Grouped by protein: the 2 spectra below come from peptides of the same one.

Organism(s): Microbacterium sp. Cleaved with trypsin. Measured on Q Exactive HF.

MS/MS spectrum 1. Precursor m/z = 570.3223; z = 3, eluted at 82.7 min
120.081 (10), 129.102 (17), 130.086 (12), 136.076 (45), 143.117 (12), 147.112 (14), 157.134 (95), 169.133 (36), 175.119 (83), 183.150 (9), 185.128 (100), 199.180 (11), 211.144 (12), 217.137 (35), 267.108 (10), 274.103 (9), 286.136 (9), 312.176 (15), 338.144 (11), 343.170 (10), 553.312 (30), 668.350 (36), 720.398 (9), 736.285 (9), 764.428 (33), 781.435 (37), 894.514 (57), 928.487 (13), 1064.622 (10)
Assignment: IALMTDGILLNEIHR [probable, 90%]
Peak identities: 157.134 a2; 175.119 y1; 185.128 b2; 274.103 int(TDG); 312.176 y2; 668.350 y5; 781.435 y6; 894.514 y7; 1064.622 y9

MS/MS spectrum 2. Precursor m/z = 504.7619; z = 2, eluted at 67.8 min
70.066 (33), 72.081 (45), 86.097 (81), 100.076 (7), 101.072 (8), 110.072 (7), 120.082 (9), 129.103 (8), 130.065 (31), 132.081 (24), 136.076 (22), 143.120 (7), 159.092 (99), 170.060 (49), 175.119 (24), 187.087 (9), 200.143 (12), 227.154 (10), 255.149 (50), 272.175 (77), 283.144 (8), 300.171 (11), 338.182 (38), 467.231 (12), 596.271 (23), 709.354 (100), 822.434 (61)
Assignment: WLLEEYR [secure, 99%]
Peak identities: 86.097 Imm-L/I; 136.076 Imm-Y; 159.092 Imm-W; 175.119 y1; 272.175 a2; 300.171 b2; 338.182 y2; 467.231 y3; 596.271 y4; 709.354 y5; 822.434 y6

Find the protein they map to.
ATP-dependent RNA helicase HrpA (hrpA, A0ACD4B3C7, Microbacterium maritypicum).

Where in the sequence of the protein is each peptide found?
IALMTDGILLNEIHR (102-116), WLLEEYR (1284-1290).

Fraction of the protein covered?
Coverage: 22 of 1316 residues, 2%.